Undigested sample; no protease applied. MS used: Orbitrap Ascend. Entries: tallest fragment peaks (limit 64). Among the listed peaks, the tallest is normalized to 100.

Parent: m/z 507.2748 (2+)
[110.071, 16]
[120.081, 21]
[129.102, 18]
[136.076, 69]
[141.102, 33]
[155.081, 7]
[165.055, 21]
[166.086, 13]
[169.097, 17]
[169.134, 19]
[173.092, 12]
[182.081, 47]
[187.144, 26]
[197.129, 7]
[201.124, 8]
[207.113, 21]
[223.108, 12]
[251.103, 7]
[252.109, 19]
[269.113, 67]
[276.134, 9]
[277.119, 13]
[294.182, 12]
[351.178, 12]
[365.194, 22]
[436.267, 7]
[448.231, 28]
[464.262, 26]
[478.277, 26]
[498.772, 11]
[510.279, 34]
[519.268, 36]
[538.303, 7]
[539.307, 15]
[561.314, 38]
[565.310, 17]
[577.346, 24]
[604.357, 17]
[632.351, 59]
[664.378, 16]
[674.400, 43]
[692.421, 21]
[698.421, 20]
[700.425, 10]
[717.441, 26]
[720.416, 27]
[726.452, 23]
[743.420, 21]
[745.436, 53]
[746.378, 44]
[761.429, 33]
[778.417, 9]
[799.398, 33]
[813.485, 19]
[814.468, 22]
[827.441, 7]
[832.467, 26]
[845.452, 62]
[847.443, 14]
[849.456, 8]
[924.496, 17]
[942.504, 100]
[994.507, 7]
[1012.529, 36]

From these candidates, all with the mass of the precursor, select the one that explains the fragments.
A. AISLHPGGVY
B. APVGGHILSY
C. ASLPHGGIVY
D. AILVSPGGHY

Answer: B
The counts of b and y ions that match are 3 for A, 10 for B, 3 for C and 3 for D.

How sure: 0.98
Peak assignments: 110.071 [imm(H)], 136.076 [imm(Y)], 141.102 [a2], 169.097 [b2], 169.134 [PV-CO internal], 182.081 [y1], 197.129 [PV internal], 201.124 [LS internal], 251.103 [y2-H2O], 252.109 [GGH internal], 269.113 [y2], 351.178 [VGGH internal], 365.194 [GGHI internal], 448.231 [PVGGH internal], 519.268 [b6], 561.314 [PVGGHI internal], 604.357 [a7], 632.351 [b7], 717.441 [a8], 745.436 [b8], 746.378 [y7], 827.441 [y8-H2O], 832.467 [b9], 845.452 [y8], 924.496 [y9-H2O], 942.504 [y9]